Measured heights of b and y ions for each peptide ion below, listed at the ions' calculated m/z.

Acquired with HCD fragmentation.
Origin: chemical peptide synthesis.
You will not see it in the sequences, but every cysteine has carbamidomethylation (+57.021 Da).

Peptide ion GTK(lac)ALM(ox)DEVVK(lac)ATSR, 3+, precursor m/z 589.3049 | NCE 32
159.076 4 b2
175.119 23 y1
180.100 3 b3^2
182.103 30 y3^2
217.622 1 y4^2
262.151 16 y2
272.160 8 b5^2
317.680 10 y5^2
345.678 4 b6^2
359.193 11 b3
363.199 27 y3
367.214 27 y6^2
403.192 4 b7^2
416.748 1 y7^2
430.230 18 b4
434.236 81 y4
467.713 3 b8^2
517.247 2 b9^2
543.314 24 b5
634.352 100 y5
666.839 1 b11^2
690.349 6 b6
702.358 2 b12^2
704.361 1 y12^2
733.420 93 y6
805.376 12 b7
832.489 27 y7
934.419 16 b8
961.531 2 y8
1033.487 5 b9
1076.558 5 y9
1132.555 1 b10

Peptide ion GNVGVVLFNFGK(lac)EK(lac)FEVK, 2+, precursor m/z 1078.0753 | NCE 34
147.113 50 y1
172.072 80 b2
246.181 36 y2
271.140 69 b3
328.162 81 b4
375.224 19 y3
427.230 82 b5
522.292 62 y4
526.298 25 b6
628.332 5 y9^2
639.382 8 b7
722.408 84 y5
851.451 57 y6
1051.567 29 y7
1108.589 100 y8
1255.657 69 y9
1369.700 69 y10
1516.768 79 y11
1629.852 56 y12
1728.921 37 y13
1827.989 5 y14

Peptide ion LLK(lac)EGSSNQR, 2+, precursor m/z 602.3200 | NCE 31
175.119 18 y1
227.175 18 b2
296.146 1 y5^2
303.178 4 y2
389.178 1 y7^2
417.220 6 y3
427.292 29 b3
489.236 31 y8^2
504.252 12 y4
515.264 1 b9^2
545.778 10 y9^2
556.334 4 b4
591.284 9 y5
613.356 1 b5
648.306 89 y6
777.349 100 y7
977.465 68 y8
1090.549 5 y9

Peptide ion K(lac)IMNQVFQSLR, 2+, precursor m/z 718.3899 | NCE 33
175.119 33 y1
288.203 5 y2
314.207 49 b2
375.235 10 y3
445.248 7 b3
503.294 11 y4
559.291 3 b4
650.362 33 y5
687.349 3 b5
749.430 19 y6
877.489 16 y7
991.532 36 y8
1122.572 100 y9
1235.656 11 y10